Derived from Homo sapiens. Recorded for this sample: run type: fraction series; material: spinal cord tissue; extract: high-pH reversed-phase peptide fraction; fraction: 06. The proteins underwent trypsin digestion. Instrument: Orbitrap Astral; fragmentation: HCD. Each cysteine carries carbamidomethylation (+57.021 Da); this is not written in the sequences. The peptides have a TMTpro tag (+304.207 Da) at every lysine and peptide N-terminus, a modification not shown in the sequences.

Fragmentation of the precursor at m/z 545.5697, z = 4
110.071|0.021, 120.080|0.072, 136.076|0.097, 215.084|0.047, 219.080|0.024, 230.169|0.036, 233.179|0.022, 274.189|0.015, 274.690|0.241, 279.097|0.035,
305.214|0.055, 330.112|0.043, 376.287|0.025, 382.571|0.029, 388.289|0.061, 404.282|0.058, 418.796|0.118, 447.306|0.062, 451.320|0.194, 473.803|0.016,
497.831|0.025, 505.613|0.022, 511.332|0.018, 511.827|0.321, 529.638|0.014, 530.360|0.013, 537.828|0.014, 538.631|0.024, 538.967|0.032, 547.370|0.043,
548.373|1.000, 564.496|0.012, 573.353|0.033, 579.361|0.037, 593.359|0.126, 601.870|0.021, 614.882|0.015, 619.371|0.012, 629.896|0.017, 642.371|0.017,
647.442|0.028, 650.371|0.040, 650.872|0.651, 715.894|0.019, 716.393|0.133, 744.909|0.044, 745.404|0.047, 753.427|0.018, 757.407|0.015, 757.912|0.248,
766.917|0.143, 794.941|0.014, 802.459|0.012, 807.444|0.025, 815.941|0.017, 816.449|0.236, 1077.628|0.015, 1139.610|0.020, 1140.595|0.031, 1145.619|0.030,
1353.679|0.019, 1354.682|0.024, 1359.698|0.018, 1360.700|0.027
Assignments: 136.076: Y immonium | 274.690: y2++ | 279.097: internal-YD | 305.214: intact tag | 376.287: a1 | 404.282: b1 | 418.796: b2++ | 447.306: b3++ | 451.320: y1 | 511.827: b4++ | 530.360: y2-H2O | 548.373: y2 | 593.359: b5++ | 619.371: internal-KGE | 647.442: y3 | 650.872: b6++ | 716.393: b7++ | 757.912: b8-H2O++ | 766.917: b8++ | 807.444: b9-H2O++ | 816.449: b9++ | 1139.610: y7-H2O | 1140.595: y7-NH3
Ranked matches: {"VKGEYDMTVPK": 0.99}
Elemental formula: C80[13C]21H166N16[15N]6O27S
Error: -2.0 ppm
Backbone bonds with an ion: 10 of 10
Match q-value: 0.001
Protein match: Neuroblast differentiation-associated protein AHNAK (AHNAK, Q09666)
Organism: Homo sapiens
Residues whose order the peaks leave open: none